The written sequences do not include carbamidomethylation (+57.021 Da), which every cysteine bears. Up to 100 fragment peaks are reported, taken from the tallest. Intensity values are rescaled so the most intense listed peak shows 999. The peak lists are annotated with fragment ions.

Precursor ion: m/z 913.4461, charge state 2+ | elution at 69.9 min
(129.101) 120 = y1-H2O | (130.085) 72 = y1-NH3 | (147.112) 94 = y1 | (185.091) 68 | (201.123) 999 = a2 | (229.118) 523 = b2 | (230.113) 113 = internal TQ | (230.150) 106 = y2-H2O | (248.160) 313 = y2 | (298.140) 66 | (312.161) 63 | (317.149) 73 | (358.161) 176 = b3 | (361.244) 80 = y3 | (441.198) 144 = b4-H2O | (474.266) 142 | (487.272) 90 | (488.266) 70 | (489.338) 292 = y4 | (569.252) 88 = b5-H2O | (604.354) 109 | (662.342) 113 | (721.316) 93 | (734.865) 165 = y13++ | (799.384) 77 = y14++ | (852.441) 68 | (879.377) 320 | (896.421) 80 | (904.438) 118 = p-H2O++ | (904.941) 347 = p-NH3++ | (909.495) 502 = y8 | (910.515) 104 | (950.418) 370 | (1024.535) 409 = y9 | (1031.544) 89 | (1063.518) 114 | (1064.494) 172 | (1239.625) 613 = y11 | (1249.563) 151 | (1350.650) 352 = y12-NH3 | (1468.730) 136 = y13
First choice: DLETQSQDGTFDKLTK
Confidence: 99%
Mods: none | Elemental formula: C77H124N20O31 | Calculated monoisotopic mass: 1824.8741 Da | Protein: Small ribosomal subunit protein uS2 (rpsB, P0A7V2) | Residues: 116-131 | Taxon: Escherichia coli

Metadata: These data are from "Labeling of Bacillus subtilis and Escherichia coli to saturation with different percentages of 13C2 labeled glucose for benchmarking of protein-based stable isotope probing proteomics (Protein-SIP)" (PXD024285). The study covers Escherichia coli and Bacillus subtilis subsp. subtilis 6051-HGW. Proteins were digested with trypsin. Recorded with HCD fragmentation (instrument: Q Exactive Plus).